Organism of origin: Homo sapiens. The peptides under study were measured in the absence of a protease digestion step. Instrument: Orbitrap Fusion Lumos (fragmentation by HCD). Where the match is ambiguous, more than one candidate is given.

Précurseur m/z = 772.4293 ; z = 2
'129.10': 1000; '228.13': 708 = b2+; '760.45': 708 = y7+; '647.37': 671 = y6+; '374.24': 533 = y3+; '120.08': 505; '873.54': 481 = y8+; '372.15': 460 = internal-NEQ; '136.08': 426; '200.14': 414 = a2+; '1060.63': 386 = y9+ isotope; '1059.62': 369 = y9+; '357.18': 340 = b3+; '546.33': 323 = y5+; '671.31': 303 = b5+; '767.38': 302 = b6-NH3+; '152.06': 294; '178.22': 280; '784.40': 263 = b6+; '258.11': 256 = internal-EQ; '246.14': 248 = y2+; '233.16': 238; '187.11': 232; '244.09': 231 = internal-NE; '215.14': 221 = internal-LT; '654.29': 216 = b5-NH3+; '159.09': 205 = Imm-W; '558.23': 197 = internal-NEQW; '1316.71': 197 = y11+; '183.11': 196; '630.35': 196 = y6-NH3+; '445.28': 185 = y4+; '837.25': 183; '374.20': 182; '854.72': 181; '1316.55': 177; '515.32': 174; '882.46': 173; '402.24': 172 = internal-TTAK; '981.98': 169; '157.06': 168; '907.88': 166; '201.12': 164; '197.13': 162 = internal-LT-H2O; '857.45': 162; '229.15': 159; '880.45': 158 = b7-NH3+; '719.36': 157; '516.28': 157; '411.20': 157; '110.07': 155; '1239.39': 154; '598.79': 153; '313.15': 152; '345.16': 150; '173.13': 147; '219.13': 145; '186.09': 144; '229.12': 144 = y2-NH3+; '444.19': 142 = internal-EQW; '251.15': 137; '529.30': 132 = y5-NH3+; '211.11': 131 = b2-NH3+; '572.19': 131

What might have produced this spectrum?
INEQWLLTTAKNL (99%)